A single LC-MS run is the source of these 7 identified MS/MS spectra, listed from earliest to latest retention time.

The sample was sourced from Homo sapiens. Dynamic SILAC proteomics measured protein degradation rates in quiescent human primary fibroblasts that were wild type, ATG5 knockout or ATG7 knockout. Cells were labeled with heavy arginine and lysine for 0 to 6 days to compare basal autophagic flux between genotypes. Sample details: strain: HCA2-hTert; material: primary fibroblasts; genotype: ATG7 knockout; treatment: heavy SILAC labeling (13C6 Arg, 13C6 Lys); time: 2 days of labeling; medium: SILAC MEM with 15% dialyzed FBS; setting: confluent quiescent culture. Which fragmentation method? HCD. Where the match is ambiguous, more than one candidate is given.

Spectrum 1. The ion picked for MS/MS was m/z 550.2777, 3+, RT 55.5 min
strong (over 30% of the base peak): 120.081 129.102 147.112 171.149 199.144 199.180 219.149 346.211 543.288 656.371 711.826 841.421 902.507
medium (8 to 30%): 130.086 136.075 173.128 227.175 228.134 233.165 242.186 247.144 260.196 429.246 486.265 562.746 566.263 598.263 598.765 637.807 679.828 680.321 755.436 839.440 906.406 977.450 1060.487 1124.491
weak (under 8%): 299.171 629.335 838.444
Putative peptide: LIGGLAM(ox)AC(cam)HDSFLK
Certainty: 99%
Competing matches: none in contention
PTMs: oxidation on M7 and carbamidomethylation on C9 | Measured neutral mass: 1647.811 Da
Explained peaks: y1 147.112, y2 260.196, y7 906.406, y8 977.450, y9 1124.491, y9++ 562.746, y10++ 598.263, y13++ 711.826, b2 227.175, y1-H2O 129.102, y1-NH3 130.086, y2-H2O 242.186, y9-CH4SO 1060.487, y10-CH4SO++ 566.263, y13-CH4SO++ 679.828, b9-CH4SO 839.440, a2 199.180, IGG internal 228.134, GGLA internal 299.171, F immonium 120.081, y10++ 13C 598.765

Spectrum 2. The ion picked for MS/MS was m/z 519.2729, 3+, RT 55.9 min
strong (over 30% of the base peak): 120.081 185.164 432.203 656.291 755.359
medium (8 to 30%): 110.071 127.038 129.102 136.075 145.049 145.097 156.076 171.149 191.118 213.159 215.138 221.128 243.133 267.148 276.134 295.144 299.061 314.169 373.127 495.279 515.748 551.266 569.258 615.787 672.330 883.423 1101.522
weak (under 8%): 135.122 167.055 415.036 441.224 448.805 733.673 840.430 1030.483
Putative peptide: LVLEAFQVSHPC(cam)R
Certainty: 99%
Competing matches: none in contention
PTMs: carbamidomethylation on C12 | Measured neutral mass: 1554.797 Da
Explained peaks: y3 432.203, y4 569.258, y5 656.291, y6 755.359, y7 883.423, y8 1030.483, y8++ 515.748, y9 1101.522, y9++ 551.266, y10++ 615.787, y11++ 672.330, b2 213.159, a2 185.164, LE-CO internal 215.138, LE internal 243.133, FQ internal 276.134, LEA internal 314.169, H immonium 110.071, F immonium 120.081

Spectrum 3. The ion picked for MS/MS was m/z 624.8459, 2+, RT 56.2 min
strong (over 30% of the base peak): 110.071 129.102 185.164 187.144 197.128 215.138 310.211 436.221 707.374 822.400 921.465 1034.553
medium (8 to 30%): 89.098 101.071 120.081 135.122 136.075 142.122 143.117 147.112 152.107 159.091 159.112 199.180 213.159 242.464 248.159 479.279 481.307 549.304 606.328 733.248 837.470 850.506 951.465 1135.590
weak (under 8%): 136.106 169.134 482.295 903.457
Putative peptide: LTLVN(deam)TGIGMTK
Certainty: 99%
Competing matches: none in contention
PTMs: deamidation on N5 | Measured neutral mass: 1247.677 Da
Explained peaks: y1 147.112, y2 248.159, y4 436.221, y5 549.304, y6 606.328, y7 707.374, y8 822.400, y9 921.465, y10 1034.553, y11 1135.590, b2 215.138, y1-H2O 129.102, y9-H2O 903.457, b2-H2O 197.128, b3-H2O 310.211, a2 187.144, LV-CO internal 185.164, LV internal 213.159

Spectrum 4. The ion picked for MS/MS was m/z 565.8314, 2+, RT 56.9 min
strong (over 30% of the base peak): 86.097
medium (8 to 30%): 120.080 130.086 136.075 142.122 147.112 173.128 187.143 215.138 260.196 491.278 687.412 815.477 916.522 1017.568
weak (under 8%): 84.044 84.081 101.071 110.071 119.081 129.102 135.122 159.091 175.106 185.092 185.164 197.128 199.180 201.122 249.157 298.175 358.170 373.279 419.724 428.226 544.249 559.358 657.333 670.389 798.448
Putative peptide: ITTQQWLIK
Certainty: 99%
Competing matches: none in contention
PTMs: none | Measured neutral mass: 1129.648 Da
Explained peaks: y1 147.112, y2 260.196, y3 373.279, y4 559.358, y5 687.412, y6 815.477, y7 916.522, y8 1017.568, b2 215.138, y1-H2O 129.102, y1-NH3 130.086, y5-NH3 670.389, y6-NH3 798.448, b2-H2O 197.128, b3-H2O 298.175, a2 187.143, TQQ internal 358.170, QWL internal 428.226, TQQW internal 544.249, Q-NH3 immonium 84.044, K-NH3 immonium 84.081, L/I immonium 86.097, Q immonium 101.071, W immonium 159.091

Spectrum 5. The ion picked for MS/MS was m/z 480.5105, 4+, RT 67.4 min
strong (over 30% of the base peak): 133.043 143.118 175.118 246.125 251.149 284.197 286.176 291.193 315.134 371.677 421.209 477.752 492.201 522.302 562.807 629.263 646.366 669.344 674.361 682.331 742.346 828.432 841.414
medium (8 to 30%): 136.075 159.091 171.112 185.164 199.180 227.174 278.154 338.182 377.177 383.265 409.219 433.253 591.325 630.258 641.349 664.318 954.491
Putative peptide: LHSLAC(cam)LGLLVLHDSDR
Certainty: 99%
Competing matches: none in contention
PTMs: carbamidomethylation on C6 | Measured neutral mass: 1918.013 Da
Explained peaks: y1 175.118, y3 377.177, y4 492.201, y5 629.263, y5++ 315.134, y6 742.346, y6++ 371.677, y7 841.414, y7++ 421.209, y8 954.491, y8++ 477.752, y10++ 562.807, b2 251.149, b3 338.182, b5 522.302, b6 682.331, b4-H2O 433.253, b6-H2O 664.318, LG-CO internal 143.118, LG internal 171.112, LL-CO internal 199.180, LL internal 227.174, LGL internal 284.197, GLLV internal 383.265, HSLA internal 409.219, C(cam) immonium 133.043

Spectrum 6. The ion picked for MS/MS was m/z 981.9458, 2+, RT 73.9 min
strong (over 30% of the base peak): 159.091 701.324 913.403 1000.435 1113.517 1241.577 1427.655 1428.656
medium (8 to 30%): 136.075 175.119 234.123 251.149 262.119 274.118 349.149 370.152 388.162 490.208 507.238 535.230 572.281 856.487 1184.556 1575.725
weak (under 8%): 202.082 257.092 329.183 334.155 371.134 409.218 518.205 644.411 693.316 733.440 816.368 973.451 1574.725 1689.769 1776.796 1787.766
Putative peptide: WSNFWGALSPDEYYAR with an M+1 precursor
Certainty: 90%
Competing matches: none in contention
PTMs: none | Measured neutral mass: 1961.877 Da (M+1 peak)
Explained peaks: y1 175.119, y3 409.218, y4 572.281, y5 701.324, y7 913.403, y8 1000.435, y9 1113.517, y10 1184.556, y11 1241.577, y12 1427.655, y13 1574.725, b2 274.118, b3 388.162, b4 535.230, b15 1787.766, b3-H2O 370.152, b3-NH3 371.134, b4-NH3 518.205, a4 507.238, SN internal 202.082, NF-CO internal 234.123, NF internal 262.119, GALS internal 329.183, FW internal 334.155, SNF internal 349.149, Y immonium 136.075, W immonium 159.091, y12 13C 1428.656, y13 13C 1575.725

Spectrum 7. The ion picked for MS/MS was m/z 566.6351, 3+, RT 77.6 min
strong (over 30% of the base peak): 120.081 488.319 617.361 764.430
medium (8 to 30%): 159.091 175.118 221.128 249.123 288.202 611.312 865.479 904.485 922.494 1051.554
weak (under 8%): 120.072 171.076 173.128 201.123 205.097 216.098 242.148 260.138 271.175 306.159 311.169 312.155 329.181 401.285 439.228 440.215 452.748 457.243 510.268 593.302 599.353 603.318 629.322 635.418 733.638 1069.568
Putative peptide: QSLQATFGTFESILR
Certainty: 99%
Competing matches: none in contention
PTMs: none | Measured neutral mass: 1696.883 Da
Explained peaks: y1 175.118, y2 288.202, y3 401.285, y4 488.319, y5 617.361, y6 764.430, y7 865.479, y8 922.494, y9 1069.568, b2 216.098, b3 329.181, b4 457.243, b6 629.322, y2-NH3 271.175, y5-H2O 599.353, y8-H2O 904.485, y8-H2O++ 452.748, y9-H2O 1051.554, b3-H2O 311.169, b3-NH3 312.155, b4-H2O 439.228, b4-NH3 440.215, b5-H2O 510.268, b6-H2O 611.312, SL-CO internal 173.128, SL internal 201.123, FG internal 205.097, TF-CO internal 221.128, LQ internal 242.148, TF internal 249.123, F immonium 120.081